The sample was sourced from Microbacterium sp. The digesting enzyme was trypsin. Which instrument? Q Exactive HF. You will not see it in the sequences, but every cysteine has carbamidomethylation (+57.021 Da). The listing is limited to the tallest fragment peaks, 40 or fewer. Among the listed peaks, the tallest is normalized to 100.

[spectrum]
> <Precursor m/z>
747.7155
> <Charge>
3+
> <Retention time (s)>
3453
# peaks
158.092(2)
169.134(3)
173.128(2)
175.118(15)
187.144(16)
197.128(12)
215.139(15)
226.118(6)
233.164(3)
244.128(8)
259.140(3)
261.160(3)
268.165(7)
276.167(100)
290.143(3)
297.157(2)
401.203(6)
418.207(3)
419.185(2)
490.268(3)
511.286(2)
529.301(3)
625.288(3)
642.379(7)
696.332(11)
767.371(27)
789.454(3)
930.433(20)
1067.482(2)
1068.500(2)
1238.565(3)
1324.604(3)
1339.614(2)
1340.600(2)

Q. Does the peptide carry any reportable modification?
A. The answer is no.

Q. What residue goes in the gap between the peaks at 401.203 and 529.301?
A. gap=128.098; residue=lysine (K); residue mass=128.095

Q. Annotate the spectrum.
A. y1 +R = 175.118, y2 +T = 276.167, y5 +AYD = 625.288, y6 +A = 696.332, y7 +A = 767.371, y8 +Y = 930.433, y9 +H = 1067.482, y11 +GN = 1238.565, y12 +T = 1339.614, b2 +LT = 215.139, b4 +AD = 401.203, b5 +K = 529.301, b6 +L = 642.379, b7 +F = 789.454, y1-NH3 = 158.092, y2-NH3 = 259.140, b2-H2O = 197.128, b3-H2O = 268.165, b5-H2O = 511.286, a2 = 187.144, internal-LF-CO = 233.164, internal-DK = 244.128, internal-LF = 261.160

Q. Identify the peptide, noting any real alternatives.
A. LTADKLFITGNHYAAAYDTR (confidence 99%)

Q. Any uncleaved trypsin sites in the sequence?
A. Missed cleavage count: 1; located after K5.

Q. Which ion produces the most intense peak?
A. Peak at m/z 276.167, assigned y2: the last 2 residues (TR), charge 1+.

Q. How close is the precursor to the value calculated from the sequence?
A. The calculated m/z equals 747.7148; accordingly, the error equals +0.9 ppm.